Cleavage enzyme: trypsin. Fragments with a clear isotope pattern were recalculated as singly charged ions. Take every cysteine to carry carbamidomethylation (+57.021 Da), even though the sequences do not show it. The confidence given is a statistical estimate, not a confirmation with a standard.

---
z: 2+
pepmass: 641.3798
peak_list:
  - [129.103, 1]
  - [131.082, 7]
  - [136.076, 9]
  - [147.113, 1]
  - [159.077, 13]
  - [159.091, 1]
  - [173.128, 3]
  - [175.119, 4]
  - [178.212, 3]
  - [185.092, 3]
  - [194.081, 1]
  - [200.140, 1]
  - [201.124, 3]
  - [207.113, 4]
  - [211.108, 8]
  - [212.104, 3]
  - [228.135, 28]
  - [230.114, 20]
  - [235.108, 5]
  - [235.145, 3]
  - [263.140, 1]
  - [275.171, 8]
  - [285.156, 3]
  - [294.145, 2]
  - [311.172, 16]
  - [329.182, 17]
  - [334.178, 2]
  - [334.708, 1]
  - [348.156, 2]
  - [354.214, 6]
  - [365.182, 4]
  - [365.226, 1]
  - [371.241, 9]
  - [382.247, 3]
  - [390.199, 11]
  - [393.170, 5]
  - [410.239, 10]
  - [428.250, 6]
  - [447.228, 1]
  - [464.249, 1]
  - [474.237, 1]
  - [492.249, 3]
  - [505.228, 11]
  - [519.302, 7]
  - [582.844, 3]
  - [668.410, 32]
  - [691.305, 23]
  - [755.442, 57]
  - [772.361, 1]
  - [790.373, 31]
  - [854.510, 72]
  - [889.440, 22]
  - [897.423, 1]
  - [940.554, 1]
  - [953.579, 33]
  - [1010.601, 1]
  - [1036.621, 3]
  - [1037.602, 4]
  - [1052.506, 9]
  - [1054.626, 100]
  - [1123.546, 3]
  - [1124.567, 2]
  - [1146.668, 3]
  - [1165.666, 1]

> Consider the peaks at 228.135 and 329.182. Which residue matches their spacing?
Taking the difference yields 101.047, in agreement with threonine (T), residue mass 101.048.

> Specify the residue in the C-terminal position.
R (arginine).

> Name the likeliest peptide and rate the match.
VQTVVSPSIPVR - confident, 99%

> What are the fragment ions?
1054.626,y10
854.510,y8
755.442,y7
953.579,y9
668.410,y6
228.135,b2
230.114,int(QT)
329.182,b3
311.172,b3-H2O
410.239,b4-H2O
371.241,y3
211.108,b2-NH3
519.302,y10-NH3++
354.214,y3-NH3
428.250,b4
1037.602,y10-NH3
175.119,y1
185.092,int(SP)
201.124,int(TV)
212.104,int(QT-H2O)
1036.621,y10-H2O
582.844,y11-H2O++
173.128,int(TV-CO)
1165.666,y11-NH3
200.140,a2
334.708,y6++

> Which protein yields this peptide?
Uncharacterized protein LOC113504960 (LOC113504960, A0A7E5WR79, Trichoplusia ni), residues 733 to 744 (shared; other genes: 1).

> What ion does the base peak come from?
m/z 1054.626 corresponds to y10, i.e. the last 10 residues (TVVSPSIPVR), charge 1+.

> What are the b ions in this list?
b2, b3 and b4.